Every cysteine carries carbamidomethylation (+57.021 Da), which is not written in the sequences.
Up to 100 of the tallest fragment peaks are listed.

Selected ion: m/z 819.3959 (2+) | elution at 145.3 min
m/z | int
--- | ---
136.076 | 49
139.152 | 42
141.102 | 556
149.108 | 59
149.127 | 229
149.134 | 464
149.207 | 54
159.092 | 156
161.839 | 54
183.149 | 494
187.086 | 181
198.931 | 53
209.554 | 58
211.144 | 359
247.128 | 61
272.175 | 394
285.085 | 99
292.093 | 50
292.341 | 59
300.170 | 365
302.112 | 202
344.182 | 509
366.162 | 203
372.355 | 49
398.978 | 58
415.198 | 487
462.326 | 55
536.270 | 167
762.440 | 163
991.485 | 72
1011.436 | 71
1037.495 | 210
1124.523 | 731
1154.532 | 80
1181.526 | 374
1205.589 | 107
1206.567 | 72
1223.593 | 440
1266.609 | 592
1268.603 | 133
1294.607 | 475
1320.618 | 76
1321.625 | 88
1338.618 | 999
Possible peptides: unknown

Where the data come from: The biological source of the sample is Homo sapiens. Recorded for this sample: material: retinal pigment epithelium, organelle-enriched fraction; clinical group: early AMD (Minnesota Grading System stage 2). The digest was prepared with trypsin. Data were collected on Orbitrap Fusion Lumos.